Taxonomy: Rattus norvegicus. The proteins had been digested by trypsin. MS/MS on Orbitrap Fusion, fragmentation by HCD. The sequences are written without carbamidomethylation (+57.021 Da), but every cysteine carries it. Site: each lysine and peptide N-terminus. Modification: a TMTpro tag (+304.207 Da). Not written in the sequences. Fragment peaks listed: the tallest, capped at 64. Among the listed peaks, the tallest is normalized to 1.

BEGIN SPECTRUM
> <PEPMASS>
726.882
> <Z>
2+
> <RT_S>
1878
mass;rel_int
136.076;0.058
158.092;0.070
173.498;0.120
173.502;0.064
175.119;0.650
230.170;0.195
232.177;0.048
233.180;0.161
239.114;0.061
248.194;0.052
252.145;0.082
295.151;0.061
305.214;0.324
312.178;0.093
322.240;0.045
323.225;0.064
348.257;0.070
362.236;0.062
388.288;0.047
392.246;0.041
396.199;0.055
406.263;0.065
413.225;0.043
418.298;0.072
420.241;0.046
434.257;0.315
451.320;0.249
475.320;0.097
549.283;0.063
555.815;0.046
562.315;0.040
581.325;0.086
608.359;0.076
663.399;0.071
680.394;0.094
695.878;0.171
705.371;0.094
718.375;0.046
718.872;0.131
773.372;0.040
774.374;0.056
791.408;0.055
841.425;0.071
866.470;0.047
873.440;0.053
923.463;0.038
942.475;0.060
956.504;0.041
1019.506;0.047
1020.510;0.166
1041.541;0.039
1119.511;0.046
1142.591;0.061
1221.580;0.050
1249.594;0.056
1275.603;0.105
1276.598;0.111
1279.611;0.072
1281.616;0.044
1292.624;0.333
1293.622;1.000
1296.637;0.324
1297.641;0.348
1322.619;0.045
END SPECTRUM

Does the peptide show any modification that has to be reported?
No reportable modification.

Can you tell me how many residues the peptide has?
9 residues long.

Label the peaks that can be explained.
[(175.119, "y1"), (312.178, "y2"), (413.225, "y3"), (773.372, "y6"), (1019.506, "y8"), (434.257, "b1"), (581.325, "b2"), (680.394, "b3"), (158.092, "y1-NH3"), (295.151, "y2-NH3"), (396.199, "y3-NH3"), (923.463, "b5-H2O"), (406.263, "a1"), (718.375, "parent-NH3²⁺"), (305.214, "tag ion")]

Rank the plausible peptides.
EFVCTVTHR
Confidence in the match: confident, 99%
Also possible: nothing close

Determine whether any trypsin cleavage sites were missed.
Zero missed sites.

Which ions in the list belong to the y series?
y1, y2, y3, y6 and y8.

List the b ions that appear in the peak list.
b1, b2 and b3.

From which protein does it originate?
Igh-6 protein (Igh-6, Q569B3), residues 443 to 451; it is shared, with other genes numbering 1.